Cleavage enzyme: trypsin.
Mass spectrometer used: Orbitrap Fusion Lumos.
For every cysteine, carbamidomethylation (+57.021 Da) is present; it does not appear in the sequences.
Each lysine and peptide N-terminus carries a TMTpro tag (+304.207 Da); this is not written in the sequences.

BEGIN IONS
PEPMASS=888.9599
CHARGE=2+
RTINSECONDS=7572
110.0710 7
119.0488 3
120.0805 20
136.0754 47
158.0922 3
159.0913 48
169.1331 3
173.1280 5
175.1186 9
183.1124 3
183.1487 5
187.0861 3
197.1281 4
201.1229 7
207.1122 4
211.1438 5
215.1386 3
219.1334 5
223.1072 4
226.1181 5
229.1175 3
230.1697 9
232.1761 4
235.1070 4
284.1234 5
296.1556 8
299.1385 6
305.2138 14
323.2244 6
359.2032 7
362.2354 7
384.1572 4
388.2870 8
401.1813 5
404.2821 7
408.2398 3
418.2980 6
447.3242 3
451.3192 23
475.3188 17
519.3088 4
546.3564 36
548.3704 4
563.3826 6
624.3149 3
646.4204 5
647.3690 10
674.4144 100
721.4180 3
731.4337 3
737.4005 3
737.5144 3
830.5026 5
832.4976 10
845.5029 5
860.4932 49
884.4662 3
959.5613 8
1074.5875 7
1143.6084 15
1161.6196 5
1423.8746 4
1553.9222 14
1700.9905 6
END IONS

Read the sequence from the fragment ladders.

The precursor ion (m/z 888.9599, charge 2+) has a neutral mass of 1775.905 Da.

With a proton (1.007) as the starting point, the b ladder from the N-terminus reads:
b1 362.2354: +361.2281 = G with the terminal +304.21
b2 475.3188: +113.0834 = L/I
b3 546.3564: +71.0376 = A
b4 674.4144: +128.0580 = Q
b5 860.4932: +186.0788 = W
b6 959.5613: +99.0681 = V
b7 1074.5875: +115.0262 = D
b8 1161.6196: +87.0321 = S
Beyond the last b ion, up to the whole peptide (MH+, less water): 597.28 = an open gap

What the steps support is GLAQWVDS{597.28}; they leave the rest open. L is written for L/I.

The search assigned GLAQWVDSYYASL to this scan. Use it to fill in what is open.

The gap of 597.28 is YYASL, calculated 597.280.
Its calculated mass is 1775.905 Da, and the precursor gives 1775.905.

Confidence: very high
Labelled peaks: 674.4144: b4; 860.4932: b5; 159.0913: W immonium; 136.0754: Y immonium; 546.3564: b3; 475.3188: b2; 1143.6084: b8-H2O; 305.2138: cleaved tag; 832.4976: a5; 959.5613: b6; 201.1229: y2-H2O; 1074.5875: b7; 362.2354: b1; 646.4204: a4; 219.1334: y2; 401.1813: WVD internal; 1161.6196: b8; 235.1070: YA internal; 207.1122: YA-CO internal; 447.3242: a2